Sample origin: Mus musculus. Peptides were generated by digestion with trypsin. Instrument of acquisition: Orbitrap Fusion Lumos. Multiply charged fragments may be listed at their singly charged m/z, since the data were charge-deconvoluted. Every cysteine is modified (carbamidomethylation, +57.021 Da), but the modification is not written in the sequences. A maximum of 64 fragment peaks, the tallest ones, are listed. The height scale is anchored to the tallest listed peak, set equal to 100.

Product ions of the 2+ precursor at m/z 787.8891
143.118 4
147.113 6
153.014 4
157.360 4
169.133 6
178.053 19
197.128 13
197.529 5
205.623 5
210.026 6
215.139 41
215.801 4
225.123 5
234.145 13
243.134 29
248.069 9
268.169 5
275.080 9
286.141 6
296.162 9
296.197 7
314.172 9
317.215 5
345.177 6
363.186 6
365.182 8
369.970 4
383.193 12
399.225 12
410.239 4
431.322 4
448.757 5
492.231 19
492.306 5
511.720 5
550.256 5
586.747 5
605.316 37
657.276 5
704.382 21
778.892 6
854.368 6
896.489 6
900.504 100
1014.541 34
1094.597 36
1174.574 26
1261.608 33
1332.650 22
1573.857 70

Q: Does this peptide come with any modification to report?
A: No modification to report.

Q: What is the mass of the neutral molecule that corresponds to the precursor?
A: 1573.764 Da, i.e. (m/z − 1.00728) × 2.

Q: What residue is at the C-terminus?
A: The residue is lysine (K).

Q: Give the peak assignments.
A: 147.113: y1, 169.133: int(PV-CO), 197.128: int(PV), 215.139: a2, 225.123: b2-H2O, 234.145: y2, 243.134: b2, 248.069: int(SC), 275.080: int(CN), 296.162: b3-H2O, 296.197: int(PVV), 314.172: b3, 345.177: y3-H2O, 363.186: y3, 383.193: b4-H2O, 410.239: int(NPVV), 492.231: y4, 605.316: y5, 704.382: y6, 778.892: precursor-H2O^2+, 854.368: b8-NH3, 900.504: y8, 1014.541: y9, 1174.574: y10, 1261.608: y11, 1332.650: y12

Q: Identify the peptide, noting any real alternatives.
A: ELASCNPVVLEESK
Conf.: 99%

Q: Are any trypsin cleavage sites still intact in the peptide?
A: Missed cleavages: none.

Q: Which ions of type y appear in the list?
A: y1, y2, y3, y4, y5, y6, y8, y9, y10, y11 and y12.

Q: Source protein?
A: Chromodomain Y-like protein (Cdyl, Q9WTK2), residues 534 to 547.